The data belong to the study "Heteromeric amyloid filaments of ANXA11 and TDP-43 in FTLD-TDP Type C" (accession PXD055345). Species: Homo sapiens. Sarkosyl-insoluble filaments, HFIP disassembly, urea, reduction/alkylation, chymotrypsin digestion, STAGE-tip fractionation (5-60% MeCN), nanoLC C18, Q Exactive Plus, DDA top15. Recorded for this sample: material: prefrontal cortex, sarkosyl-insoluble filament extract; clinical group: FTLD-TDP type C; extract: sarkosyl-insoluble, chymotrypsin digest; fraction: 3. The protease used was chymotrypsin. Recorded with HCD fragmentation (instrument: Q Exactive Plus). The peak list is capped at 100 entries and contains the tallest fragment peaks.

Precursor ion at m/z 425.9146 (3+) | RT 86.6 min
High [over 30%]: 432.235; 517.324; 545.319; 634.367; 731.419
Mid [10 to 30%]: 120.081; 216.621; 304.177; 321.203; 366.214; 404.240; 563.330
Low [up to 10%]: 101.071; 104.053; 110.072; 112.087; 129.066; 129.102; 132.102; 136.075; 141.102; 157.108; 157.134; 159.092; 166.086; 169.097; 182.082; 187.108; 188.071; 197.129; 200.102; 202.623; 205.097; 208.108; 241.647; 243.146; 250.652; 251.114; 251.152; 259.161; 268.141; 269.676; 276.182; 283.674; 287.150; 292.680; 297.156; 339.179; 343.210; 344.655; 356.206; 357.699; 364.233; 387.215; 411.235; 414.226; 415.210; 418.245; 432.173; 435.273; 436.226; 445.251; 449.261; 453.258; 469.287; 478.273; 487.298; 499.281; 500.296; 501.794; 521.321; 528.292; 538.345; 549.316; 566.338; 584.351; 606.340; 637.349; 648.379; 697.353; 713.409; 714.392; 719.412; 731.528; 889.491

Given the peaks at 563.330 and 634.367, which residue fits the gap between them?
For a gap of 71.037, the match is alanine (A), with residue mass 71.037.

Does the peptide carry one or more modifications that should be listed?
No modification to report.

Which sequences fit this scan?
RFQIPAQRLF
Estimated probability: 0.99
Other possibilities: none

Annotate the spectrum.
432.235 = b3, 731.419 = y6, 517.324 = a4, 634.367 = y5, 545.319 = b4, 366.214 = y6²⁺, 563.330 = y4, 304.177 = b2, 404.240 = a3, 120.081 = Imm-F, 216.621 = b3²⁺, 101.071 = Imm-Q, 166.086 = y1, 141.102 = int PA-CO, 453.258 = int PAQR, 169.097 = int PA, 435.273 = y3, 414.226 = b3-H2O, 297.156 = int PAQ, 566.338 = int PAQRL, 415.210 = b3-NH3, 714.392 = y6-NH3, 112.087 = Imm-R-NH3, 208.108 = b3-NH3²⁺, 528.292 = b4-NH3, 713.409 = b6, 287.150 = b2-NH3, 418.245 = y3-NH3, 356.206 = int AQR, 276.182 = a2, 478.273 = y8-NH3²⁺, 357.699 = y6-NH3²⁺, 469.287 = int AQRL, 200.102 = int AQ

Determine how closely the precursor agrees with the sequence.
Against the calculated m/z of 425.9155, the error is -2.2 ppm.

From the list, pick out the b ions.
b2, b3, b4 and b6.

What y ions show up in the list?
y1, y3, y4, y5 and y6.

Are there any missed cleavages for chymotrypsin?
It contains 2, located after F2 and L9.